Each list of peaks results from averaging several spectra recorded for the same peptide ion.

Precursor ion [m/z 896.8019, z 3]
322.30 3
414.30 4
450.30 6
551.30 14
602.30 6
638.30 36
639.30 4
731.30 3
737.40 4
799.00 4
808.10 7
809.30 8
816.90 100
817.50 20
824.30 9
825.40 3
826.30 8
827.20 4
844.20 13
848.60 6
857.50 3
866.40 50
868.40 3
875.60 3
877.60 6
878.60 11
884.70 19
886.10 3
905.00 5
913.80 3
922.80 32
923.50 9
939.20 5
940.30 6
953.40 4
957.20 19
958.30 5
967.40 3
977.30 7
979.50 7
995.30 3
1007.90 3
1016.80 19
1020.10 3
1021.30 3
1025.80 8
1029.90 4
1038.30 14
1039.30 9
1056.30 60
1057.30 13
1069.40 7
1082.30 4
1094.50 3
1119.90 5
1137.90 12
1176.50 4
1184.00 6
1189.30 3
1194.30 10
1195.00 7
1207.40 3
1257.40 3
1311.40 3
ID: NWISETILVPLVQEIESVSTQM(+15.99)R
Estimated confidence: 0.99
Formula: C118H194N30O39S; Matched intensity: 72%; Bonds covered: 14 of 22; Protein's organism: Rattus norvegicus
Assignments:
551.30: y4+
638.30: y5+ +S
737.40: y6+ +V
824.30: y7+ +S
953.40: y8+ +E
816.90: y14++
866.40: y15++ +V
922.80: y16++ +L
979.50: y17++ +I
1029.90: y18++ +T
1094.50: y19++ +E
1137.90: y20++ +S
1194.30: y21++ +I
731.30: b6+
844.20: b7+ +I
957.20: b8+ +L
1056.30: b9+ +V
868.40: b15++
1025.80: b18++ +ESV
1069.40: b19++ +S
1184.00: b21++ +TQ
826.30: b7-H2O+
940.30: b8-NH3+
1038.30: b9-H2O+
1016.80: b18-H2O++
639.30: y5+ isotope
825.40: y7+ isotope
958.30: b8+ isotope
1039.30: b9-H2O+ isotope
1057.30: b9+ isotope

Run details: Sample origin: Rattus norvegicus. Spectra were acquired by CID fragmentation. MS2 resolution: low (0.5 m/z tolerance).